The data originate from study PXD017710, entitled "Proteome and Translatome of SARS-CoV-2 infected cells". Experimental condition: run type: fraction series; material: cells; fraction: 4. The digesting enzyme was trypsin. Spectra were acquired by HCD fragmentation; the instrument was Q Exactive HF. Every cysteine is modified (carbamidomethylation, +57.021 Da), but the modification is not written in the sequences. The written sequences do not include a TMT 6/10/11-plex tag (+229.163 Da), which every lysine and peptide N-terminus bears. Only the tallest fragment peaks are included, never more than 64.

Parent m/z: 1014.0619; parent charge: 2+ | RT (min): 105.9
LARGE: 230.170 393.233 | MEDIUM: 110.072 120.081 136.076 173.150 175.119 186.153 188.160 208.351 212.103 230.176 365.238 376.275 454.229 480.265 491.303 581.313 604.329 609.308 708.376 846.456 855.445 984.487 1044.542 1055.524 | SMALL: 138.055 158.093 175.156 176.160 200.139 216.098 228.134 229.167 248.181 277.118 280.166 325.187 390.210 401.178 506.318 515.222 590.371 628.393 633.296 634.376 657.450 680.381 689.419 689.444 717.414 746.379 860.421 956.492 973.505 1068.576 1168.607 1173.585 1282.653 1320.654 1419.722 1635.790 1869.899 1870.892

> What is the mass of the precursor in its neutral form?
Multiplying (m/z − 1.00728) by 2 gives a neutral mass of 2026.109 Da.

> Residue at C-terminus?
K (lysine).

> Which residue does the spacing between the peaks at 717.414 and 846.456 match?
Difference 129.042, in line with glutamate (E) (residue mass 129.043).

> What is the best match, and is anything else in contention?
YPNIELSYEVVDK, probability 99%

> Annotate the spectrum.
376.275 -> y1 | 491.303 -> y2 | 590.371 -> y3 | 689.444 -> y4 | 1068.576 -> y7 | 393.233 -> b1 | 604.329 -> b3 | 717.414 -> b4 | 846.456 -> b5 | 365.238 -> a1 | 689.419 -> a4 | 325.187 -> internal PNI | 454.229 -> internal PNIE | 136.076 -> immonium Y | 230.170 -> whole tag
Looks chimeric with: YSEVFEAINITNNER, charge 2, m/z 1014.52; its peaks: 175.119 -> y1 | 480.265 -> b2 | 609.308 -> b3 | 633.296 -> y5 | 708.376 -> b4 | 746.379 -> y6 | 855.445 -> b5 | 860.421 -> y7 | 973.505 -> y8 | 984.487 -> b6 | 1044.542 -> y9 | 1055.524 -> b7 | 1168.607 -> b8 | 1173.585 -> y10 | 1282.653 -> b9 | 1320.654 -> y11 | 1419.722 -> y12 | 1635.790 -> y14